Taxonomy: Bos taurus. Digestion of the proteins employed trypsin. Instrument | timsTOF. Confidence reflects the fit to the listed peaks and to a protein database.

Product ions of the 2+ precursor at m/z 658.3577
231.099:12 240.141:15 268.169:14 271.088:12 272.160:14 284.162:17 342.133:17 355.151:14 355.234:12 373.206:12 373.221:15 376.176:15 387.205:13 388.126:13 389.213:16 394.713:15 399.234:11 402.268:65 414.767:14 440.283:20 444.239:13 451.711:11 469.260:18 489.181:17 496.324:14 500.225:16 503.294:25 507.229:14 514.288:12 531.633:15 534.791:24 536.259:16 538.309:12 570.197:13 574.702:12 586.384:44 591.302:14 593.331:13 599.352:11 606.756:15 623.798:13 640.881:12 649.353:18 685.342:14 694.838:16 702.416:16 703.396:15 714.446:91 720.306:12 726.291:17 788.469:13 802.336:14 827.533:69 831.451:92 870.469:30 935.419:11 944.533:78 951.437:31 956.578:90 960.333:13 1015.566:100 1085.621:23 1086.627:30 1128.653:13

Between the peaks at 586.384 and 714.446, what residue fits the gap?
The distance between the peaks is 128.062, which fits the residue mass of glutamine (Q), 128.059.

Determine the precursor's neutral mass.
1314.701 Da, found by subtracting 1.00728 from the m/z and multiplying the difference by 2.

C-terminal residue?
It is lysine (K).

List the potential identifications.
TEEELQAILAAK
How sure: firm, 99%

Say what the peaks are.
231.099: b2
272.160: y3-NH3
342.133: b3-H2O
402.268: y4
489.181: b4
534.791: y10-NH3²⁺
586.384: y6
649.353: p-H2O²⁺
714.446: y7
827.533: y8
956.578: y9
1085.621: y10
1086.627: y10 isotope